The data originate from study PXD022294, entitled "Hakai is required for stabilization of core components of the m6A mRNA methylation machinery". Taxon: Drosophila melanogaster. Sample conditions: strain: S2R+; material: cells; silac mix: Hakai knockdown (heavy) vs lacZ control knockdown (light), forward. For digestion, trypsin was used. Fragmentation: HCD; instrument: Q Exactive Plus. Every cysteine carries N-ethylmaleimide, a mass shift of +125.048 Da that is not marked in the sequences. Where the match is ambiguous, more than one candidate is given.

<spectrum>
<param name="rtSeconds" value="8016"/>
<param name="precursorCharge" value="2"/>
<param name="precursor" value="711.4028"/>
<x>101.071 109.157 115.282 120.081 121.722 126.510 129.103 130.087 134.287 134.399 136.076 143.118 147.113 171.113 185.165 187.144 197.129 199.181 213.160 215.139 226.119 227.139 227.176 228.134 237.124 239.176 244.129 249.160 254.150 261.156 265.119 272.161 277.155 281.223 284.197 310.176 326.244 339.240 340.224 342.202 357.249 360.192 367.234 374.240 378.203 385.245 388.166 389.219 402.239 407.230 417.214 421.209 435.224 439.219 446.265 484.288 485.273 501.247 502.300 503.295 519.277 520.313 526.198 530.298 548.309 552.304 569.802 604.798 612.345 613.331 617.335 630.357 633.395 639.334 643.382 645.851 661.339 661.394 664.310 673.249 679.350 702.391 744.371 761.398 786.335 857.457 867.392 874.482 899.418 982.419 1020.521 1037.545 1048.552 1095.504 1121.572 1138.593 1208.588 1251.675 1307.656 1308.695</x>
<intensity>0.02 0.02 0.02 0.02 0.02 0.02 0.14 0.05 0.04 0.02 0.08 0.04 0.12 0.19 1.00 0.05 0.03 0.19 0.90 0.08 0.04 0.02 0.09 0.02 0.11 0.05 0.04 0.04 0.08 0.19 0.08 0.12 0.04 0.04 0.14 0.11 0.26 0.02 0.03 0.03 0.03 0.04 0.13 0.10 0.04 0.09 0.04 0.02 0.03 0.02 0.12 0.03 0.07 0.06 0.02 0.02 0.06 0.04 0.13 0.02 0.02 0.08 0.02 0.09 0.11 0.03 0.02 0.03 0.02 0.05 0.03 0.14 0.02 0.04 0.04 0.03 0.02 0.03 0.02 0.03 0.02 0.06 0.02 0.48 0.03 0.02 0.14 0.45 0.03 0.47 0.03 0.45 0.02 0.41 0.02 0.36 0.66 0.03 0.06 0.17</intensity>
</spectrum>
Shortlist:
1. IGLTYLMQQLNK - 0.90
Chemical formula: C64H108N16O18S
Precursor error: +11.4 ppm
Matched intensity: 46%
Backbone bonds with an ion: 11 of 11
Neutral mass: 1420.791 Da
Order taken from the database: none
Peak identities:
- 101.071: Imm-Q
- 129.103: y1-H2O
- 130.087: y1-NH3
- 136.076: Imm-Y
- 143.118: a2
- 147.113: y1
- 171.113: b2
- 244.129: y2-NH3
- 254.150: int GLT-H2O
- 261.156: y2
- 272.161: int GLT
- 284.197: b3
- 357.249: a4
- 360.192: int LTY-H2O
- 367.234: b4-H2O
- 374.240: y3
- 378.203: int LTY
- 385.245: b4
- 388.166: int MQQ
- 435.224: int GLTY
- 484.288: y4-H2O
- 485.273: y4-NH3
- 501.247: int LMQQ
- 502.300: y4
- 519.277: y8²⁺
- 520.313: a5
- 530.298: b5-H2O
- 548.309: b5
- 569.802: y9²⁺
- 613.331: y5-NH3
- 617.335: y10-H2O²⁺
- 630.357: y5
- 633.395: a6
- 643.382: b6-H2O
- 645.851: y11-H2O²⁺
- 661.394: b6
- 702.391: p-H2O²⁺
- 744.371: y6-NH3
- 761.398: y6
- 857.457: y7-NH3
- 874.482: y7
- 1020.521: y8-NH3
- 1037.545: y8
- 1048.552: b9
- 1121.572: y9-NH3
- 1138.593: y9
- 1251.675: y10
- 1308.695: y11
Apparently also in the isolation window: IVLLDCSLEYK (2+, m/z 710.88): b2 213.160, y2 310.176, b3 326.244, y3 439.219, y4 552.304, y5 639.334, y6 867.392, y7 982.419, y8 1095.504, y9 1208.588, y10 1307.656